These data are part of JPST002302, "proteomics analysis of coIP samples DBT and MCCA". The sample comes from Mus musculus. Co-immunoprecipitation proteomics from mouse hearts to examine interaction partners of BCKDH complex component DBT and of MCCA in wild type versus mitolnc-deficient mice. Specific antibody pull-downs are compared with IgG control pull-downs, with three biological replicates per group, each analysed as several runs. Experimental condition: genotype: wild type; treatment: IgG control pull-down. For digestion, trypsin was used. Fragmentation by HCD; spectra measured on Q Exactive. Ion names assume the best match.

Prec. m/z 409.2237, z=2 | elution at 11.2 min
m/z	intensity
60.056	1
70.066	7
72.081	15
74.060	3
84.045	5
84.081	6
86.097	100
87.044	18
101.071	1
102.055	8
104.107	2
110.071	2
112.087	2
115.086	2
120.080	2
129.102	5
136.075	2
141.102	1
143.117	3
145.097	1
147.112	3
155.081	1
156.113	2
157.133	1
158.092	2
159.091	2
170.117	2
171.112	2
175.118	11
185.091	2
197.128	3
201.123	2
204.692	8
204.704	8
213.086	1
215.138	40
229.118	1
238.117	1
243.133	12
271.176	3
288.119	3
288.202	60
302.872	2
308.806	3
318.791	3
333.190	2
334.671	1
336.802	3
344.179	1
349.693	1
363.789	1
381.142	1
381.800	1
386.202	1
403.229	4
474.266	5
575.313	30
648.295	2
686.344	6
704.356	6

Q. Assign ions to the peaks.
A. {"175.118": "y1 +R", "288.202": "y2 +L", "403.229": "y3 +D", "474.266": "y4 +A", "575.313": "y5 +T", "704.356": "y6 +E", "243.133": "b2 +LE", "344.179": "b3 +T", "158.092": "y1-NH3", "271.176": "y2-NH3", "386.202": "y3-NH3", "686.344": "y6-H2O", "215.138": "a2", "201.123": "internal DL-CO", "229.118": "internal DL", "288.119": "internal TAD", "74.060": "imm T", "84.045": "imm E-H2O", "86.097": "imm L/I", "102.055": "imm E", "112.087": "imm R-NH3"}

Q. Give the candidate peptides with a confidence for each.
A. {"LETADLR": 0.99}

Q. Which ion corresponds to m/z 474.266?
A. The ion y4 gives the peak at m/z 474.266; it corresponds to the last 4 residues (ADLR), charge 1+.